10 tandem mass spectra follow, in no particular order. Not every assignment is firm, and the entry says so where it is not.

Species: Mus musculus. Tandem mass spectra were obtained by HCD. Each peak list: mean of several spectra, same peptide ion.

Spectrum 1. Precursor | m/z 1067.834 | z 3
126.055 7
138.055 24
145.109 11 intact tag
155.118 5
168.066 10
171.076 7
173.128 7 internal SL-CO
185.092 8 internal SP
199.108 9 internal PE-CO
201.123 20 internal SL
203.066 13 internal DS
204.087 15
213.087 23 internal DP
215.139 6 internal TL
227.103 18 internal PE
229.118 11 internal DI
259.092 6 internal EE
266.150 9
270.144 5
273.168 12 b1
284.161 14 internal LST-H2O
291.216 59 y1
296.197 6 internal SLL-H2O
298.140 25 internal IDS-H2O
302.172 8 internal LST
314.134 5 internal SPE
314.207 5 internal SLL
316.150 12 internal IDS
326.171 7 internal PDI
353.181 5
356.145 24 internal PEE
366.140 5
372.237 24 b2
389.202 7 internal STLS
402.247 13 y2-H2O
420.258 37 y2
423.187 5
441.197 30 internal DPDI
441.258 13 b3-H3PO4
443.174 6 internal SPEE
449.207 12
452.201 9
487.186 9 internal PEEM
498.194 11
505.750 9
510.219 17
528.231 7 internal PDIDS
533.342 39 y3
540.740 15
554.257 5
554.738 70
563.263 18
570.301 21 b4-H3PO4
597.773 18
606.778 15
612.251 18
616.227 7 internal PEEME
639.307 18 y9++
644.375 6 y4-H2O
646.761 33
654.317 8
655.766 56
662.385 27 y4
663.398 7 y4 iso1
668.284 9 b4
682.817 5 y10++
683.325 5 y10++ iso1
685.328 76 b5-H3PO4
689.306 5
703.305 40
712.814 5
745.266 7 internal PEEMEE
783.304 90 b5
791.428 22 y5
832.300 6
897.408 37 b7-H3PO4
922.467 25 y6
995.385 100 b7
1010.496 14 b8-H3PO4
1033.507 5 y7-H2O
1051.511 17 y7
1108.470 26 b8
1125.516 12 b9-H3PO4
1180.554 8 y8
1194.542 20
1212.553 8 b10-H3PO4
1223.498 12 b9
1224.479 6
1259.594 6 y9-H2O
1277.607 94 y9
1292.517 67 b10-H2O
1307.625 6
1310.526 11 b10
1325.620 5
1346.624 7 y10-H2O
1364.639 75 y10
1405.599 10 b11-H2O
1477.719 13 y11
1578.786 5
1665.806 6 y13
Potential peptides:
- (itraq4)-QVS(ph)EDPDIDSLLSTLSPEEMEELEK(itraq4) (near certain, 99%)

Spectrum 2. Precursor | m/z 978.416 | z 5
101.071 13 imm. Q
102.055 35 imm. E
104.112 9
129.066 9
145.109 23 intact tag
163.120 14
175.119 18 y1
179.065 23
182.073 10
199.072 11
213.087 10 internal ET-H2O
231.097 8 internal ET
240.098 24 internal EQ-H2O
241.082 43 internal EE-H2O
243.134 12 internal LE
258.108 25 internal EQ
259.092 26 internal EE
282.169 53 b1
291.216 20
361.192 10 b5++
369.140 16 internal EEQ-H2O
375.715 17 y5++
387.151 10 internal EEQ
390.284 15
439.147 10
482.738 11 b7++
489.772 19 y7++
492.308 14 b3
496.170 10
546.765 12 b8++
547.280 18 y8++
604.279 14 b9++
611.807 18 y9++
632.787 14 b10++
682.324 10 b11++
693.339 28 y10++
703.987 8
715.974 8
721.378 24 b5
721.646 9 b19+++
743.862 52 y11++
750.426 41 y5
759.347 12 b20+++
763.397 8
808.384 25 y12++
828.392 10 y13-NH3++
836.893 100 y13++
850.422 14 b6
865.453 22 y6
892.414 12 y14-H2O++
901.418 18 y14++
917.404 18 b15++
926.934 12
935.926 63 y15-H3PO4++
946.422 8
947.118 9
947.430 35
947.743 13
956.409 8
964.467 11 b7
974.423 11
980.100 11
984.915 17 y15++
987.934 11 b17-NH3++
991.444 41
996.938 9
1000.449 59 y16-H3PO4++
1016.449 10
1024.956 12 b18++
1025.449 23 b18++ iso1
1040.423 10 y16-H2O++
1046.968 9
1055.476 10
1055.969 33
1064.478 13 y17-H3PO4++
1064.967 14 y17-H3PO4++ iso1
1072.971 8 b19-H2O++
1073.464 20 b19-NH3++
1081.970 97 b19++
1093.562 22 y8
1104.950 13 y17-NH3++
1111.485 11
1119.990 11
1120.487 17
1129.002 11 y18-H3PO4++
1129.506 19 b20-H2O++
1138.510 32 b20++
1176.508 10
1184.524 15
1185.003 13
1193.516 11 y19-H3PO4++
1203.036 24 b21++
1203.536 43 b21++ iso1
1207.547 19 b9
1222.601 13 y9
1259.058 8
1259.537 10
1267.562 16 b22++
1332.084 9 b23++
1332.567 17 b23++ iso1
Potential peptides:
- (itraq4)-HPINDENQDGVMHSDGTGNLEEEQES(ph)EGETYEDIDSSK(itraq4)ER (very likely, 95%)

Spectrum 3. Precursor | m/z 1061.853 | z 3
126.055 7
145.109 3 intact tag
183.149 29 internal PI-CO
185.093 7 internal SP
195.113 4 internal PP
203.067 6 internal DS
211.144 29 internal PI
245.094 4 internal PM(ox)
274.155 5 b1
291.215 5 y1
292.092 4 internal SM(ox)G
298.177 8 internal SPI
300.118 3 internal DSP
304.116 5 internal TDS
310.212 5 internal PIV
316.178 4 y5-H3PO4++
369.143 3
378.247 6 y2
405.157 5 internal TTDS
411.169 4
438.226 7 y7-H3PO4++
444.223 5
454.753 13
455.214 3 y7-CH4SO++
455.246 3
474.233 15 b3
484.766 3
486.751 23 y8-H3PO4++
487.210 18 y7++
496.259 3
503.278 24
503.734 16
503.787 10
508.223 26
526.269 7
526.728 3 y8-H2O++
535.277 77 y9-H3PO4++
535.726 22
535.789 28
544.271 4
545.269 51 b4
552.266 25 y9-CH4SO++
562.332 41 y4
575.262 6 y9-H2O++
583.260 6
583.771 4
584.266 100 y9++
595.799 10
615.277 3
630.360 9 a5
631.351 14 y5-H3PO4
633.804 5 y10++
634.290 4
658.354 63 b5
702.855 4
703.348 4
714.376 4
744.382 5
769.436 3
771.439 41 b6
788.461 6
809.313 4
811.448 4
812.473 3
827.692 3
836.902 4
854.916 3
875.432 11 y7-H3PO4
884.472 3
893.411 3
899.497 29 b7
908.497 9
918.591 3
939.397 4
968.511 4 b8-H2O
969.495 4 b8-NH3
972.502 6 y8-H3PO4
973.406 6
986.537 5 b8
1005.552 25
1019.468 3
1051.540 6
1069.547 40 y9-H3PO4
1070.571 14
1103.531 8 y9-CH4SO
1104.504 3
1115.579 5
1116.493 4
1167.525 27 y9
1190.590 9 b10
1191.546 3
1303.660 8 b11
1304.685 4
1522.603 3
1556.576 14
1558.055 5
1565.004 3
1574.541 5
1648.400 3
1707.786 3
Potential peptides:
- (itraq4)-EAEALLQSM(ox)GLTTDSPIVPPPM(ox)S(ph)PSSK(itraq4) (near certain, 99%)

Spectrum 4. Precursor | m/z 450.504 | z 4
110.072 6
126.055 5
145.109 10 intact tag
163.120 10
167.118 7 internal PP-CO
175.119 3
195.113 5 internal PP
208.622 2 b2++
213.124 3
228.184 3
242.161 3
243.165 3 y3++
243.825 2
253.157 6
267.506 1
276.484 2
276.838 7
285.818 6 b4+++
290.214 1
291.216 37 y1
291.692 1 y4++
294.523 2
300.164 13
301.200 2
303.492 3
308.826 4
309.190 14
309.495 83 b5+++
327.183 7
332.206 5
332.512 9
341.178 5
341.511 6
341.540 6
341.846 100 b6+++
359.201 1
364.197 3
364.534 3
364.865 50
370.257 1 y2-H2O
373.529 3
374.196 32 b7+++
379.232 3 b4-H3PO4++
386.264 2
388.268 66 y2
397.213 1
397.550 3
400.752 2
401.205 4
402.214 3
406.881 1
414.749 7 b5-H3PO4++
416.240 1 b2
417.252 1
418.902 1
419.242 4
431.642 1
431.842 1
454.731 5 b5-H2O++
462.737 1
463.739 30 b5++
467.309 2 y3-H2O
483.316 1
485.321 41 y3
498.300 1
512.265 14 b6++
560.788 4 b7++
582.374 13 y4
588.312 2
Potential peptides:
- (itraq4)-RDS(ph)K(itraq4)APPPPPPK(itraq4) (near certain, 99%)

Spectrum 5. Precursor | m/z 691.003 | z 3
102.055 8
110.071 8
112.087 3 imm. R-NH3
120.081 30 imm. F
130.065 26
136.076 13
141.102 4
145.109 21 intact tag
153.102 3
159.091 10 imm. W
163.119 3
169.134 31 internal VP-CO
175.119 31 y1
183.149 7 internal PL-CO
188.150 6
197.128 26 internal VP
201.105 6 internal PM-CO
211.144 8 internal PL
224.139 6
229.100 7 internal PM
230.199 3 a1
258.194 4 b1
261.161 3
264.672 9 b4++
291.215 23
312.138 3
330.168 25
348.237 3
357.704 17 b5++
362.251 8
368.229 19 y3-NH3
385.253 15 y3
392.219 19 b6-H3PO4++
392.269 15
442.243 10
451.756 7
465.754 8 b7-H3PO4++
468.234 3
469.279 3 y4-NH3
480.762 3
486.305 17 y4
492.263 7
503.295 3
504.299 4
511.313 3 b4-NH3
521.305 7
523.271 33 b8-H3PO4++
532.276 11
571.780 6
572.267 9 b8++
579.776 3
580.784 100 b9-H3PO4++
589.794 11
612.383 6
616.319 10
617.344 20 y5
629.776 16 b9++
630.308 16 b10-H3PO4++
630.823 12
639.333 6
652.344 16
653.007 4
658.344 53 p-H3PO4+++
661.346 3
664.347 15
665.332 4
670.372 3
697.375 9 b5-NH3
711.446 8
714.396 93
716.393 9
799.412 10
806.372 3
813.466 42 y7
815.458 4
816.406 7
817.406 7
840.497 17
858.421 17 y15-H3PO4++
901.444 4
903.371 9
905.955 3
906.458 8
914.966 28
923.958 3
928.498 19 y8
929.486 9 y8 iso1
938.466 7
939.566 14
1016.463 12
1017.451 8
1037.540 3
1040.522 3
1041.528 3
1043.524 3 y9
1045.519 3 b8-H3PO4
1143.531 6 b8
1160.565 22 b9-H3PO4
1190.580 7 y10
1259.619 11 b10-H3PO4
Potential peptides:
- (itraq4)-LGGRWS(ph)FDDVPMTPLR (near certain, 99%)

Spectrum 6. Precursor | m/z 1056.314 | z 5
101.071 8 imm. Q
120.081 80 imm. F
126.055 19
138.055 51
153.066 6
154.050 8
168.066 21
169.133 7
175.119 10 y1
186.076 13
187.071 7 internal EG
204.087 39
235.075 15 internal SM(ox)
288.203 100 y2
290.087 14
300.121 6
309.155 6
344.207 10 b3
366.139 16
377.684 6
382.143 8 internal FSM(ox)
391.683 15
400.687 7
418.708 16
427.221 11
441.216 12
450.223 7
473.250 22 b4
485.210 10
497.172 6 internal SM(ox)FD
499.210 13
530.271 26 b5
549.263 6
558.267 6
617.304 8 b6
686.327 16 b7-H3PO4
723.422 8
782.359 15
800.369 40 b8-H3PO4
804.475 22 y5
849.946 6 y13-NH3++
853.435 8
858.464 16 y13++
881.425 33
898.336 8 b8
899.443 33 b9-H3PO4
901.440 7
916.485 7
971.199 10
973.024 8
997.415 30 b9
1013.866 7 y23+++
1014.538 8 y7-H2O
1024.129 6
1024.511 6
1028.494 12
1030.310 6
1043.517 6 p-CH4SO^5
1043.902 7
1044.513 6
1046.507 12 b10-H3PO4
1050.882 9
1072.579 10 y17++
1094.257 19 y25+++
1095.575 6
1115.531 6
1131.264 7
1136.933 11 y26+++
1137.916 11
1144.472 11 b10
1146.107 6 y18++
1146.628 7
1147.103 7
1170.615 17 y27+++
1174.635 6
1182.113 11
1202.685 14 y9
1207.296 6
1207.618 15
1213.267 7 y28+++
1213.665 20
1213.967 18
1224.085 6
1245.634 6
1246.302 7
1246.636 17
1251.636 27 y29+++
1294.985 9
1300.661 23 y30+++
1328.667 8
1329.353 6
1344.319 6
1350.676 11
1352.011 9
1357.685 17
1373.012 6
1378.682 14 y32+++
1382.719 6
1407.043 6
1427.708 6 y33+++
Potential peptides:
- (itraq4)-AGAEGSS(ph)NVFSM(ox)FDQTQIQEFK(itraq4)EAFTVIDQNRDGIIDK(itraq4)EDLR (very likely, 90%)
- (itraq4)-AGAEGS(ph)SNVFSM(ox)FDQTQIQEFK(itraq4)EAFTVIDQNRDGIIDK(itraq4)EDLR (long shot, 5%)

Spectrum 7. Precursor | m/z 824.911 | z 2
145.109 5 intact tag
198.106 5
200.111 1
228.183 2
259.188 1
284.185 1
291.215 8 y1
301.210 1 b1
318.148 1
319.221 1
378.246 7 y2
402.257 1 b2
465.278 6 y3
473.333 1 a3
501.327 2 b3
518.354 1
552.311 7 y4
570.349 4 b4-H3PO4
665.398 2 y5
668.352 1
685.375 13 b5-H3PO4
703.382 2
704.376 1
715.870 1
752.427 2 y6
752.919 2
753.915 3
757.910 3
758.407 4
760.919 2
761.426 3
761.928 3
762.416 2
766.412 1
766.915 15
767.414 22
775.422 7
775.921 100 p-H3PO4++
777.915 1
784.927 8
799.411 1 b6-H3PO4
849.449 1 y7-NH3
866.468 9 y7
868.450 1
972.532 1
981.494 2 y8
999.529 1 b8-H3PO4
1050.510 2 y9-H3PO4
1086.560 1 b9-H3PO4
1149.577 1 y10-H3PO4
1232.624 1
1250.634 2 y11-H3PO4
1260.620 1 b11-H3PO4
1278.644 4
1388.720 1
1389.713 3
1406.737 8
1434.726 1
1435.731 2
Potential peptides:
- (itraq4)-RTVS(ph)DNSLSSSK(itraq4) (near certain, 99%)

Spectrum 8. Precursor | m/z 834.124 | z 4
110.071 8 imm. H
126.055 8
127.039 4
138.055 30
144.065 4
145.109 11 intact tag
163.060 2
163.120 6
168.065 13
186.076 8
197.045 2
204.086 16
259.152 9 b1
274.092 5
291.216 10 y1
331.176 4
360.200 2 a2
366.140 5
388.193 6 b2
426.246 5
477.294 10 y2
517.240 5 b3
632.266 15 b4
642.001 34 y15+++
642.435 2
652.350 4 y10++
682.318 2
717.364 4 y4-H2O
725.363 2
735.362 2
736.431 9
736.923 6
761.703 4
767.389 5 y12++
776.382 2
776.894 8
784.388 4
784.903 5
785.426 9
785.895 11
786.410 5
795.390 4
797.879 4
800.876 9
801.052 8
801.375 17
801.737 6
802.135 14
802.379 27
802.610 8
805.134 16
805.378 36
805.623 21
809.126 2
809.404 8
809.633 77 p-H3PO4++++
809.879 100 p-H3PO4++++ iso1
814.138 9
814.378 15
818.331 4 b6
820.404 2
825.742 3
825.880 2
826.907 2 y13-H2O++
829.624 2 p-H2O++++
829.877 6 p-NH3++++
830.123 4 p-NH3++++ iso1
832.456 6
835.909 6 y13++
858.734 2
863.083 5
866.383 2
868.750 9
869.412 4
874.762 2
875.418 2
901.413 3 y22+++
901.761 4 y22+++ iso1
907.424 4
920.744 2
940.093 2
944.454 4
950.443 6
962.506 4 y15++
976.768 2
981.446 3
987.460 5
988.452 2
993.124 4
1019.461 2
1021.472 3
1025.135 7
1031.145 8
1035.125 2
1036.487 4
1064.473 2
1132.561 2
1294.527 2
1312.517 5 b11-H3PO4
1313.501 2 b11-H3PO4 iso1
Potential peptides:
- (itraq4)-NEEDEGHSNSS(ph)PRHTEAAAAQREEWK(itraq4) (toss-up, 60%)
- (itraq4)-NEEDEGHS(ph)NSSPRHTEAAAAQREEWK(itraq4) (long shot, 20%)
- (itraq4)-NEEDEGHSNS(ph)SPRHTEAAAAQREEWK(itraq4) (long shot, 5%)

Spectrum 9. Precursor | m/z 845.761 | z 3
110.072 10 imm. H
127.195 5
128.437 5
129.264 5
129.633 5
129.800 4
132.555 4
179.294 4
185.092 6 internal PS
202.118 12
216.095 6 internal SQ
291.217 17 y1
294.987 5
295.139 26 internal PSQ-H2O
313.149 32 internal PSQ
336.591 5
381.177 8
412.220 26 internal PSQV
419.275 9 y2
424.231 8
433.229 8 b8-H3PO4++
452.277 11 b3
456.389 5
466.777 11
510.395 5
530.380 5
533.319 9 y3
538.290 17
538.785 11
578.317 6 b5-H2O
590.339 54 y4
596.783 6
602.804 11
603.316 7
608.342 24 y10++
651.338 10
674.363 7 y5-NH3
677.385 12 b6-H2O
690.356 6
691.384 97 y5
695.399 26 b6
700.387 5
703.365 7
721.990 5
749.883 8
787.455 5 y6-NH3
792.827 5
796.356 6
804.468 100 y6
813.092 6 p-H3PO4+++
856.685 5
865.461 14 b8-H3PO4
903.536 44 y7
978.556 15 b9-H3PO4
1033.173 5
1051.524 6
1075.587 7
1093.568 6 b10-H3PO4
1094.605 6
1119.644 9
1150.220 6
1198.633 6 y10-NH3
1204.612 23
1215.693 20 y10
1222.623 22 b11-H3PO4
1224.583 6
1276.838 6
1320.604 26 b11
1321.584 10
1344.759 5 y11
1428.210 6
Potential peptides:
- (itraq4)-HGIGSVTS(ph)IDEPSQVITGNQK(itraq4) (likely, 65%)
- (itraq4)-HGIGSVT(ph)SIDEPSQVITGNQK(itraq4) (long shot, 30%)

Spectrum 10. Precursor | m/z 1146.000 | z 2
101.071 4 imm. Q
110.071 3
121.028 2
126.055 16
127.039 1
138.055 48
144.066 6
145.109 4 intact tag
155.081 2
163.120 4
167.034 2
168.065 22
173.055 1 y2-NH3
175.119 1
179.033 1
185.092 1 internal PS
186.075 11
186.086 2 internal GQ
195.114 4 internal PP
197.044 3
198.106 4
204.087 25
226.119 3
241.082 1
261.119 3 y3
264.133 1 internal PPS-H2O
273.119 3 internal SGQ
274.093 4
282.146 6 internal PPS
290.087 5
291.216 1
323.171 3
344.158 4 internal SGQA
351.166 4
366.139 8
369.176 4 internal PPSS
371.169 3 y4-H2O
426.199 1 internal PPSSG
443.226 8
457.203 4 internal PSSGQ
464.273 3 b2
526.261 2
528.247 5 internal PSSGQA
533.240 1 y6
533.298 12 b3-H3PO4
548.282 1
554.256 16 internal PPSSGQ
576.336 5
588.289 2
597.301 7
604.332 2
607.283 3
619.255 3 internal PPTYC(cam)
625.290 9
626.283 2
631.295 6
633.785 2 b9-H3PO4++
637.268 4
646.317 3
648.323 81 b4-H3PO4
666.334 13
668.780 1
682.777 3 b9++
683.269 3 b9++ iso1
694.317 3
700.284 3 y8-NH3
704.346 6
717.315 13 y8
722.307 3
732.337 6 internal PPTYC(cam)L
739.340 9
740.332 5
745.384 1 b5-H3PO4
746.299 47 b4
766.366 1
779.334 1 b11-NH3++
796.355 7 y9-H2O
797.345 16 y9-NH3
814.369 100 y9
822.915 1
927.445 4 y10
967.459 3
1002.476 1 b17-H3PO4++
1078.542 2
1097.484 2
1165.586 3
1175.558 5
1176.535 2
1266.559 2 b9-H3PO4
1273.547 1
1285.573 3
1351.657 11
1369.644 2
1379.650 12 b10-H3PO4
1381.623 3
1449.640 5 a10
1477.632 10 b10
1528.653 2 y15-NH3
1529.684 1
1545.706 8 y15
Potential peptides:
- (itraq4)-RYS(ph)DPPTYC(cam)LPPSSGQANG (near certain, 99%)